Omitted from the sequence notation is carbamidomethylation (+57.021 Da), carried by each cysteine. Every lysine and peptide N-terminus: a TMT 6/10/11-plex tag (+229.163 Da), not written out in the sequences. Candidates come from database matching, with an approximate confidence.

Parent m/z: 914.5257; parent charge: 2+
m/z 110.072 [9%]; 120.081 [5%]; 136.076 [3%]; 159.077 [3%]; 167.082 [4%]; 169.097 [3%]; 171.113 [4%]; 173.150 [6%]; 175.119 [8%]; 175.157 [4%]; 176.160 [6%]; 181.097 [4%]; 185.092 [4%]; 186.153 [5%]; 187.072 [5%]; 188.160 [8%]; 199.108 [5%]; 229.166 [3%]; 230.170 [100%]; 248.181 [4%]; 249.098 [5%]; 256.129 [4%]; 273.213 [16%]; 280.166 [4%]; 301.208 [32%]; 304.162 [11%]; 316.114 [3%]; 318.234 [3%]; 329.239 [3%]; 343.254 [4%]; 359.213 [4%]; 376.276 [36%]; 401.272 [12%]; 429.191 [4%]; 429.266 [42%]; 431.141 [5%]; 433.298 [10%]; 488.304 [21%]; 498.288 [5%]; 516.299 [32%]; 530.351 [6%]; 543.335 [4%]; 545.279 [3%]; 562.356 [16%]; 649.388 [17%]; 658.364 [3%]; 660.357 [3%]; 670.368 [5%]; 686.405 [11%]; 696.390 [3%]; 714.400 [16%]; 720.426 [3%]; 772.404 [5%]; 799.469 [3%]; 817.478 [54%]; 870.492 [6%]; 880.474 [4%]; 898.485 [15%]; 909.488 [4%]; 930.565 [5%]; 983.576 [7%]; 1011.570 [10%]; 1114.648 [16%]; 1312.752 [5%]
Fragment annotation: 159.077 is int AS; 167.082 is int SP-H2O; 169.097 is int PA; 171.113 is int PT-CO; 181.097 is int PT-H2O; 185.092 is int SP; 199.108 is int PT; 230.170 is tag ion; 256.129 is int PAS; 273.213 is a1; 301.208 is b1; 376.276 is y1; 401.272 is a2; 429.266 is b2; 488.304 is a3; 498.288 is b3-H2O; 516.299 is b3; 562.356 is y2; 649.388 is y3; 686.405 is a5; 696.390 is b5-H2O; 714.400 is b5; 720.426 is y4; 799.469 is y5-H2O; 817.478 is y5; 870.492 is a7; 880.474 is b7-H2O; 898.485 is b7; 930.565 is y6; 983.576 is a8; 1011.570 is b8; 1114.648 is y8; 1312.752 is y10
Top hit: AQSPTPSLPASWK (confidence 99%)
Modified residues: only the fixed ones
Formula: C78[13C]8H136N18[15N]2O23
Calculated monoisotopic mass: 1827.0296 Da
Mass error: +3.9 ppm
Backbone bonds with an ion: 10 of 12
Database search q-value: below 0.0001
Protein match: Synaptopodin-2 (Synpo2, Q91YE8)
Protein's organism: Mus musculus
Order not shown by the fragments: P4-T5, P6-S7

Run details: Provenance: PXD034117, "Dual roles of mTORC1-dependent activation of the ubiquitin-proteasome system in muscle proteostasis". The sample analysed here came from Mus musculus. The sample: material: skeletal muscle. Protease: trypsin. Acquired on Q Exactive HF.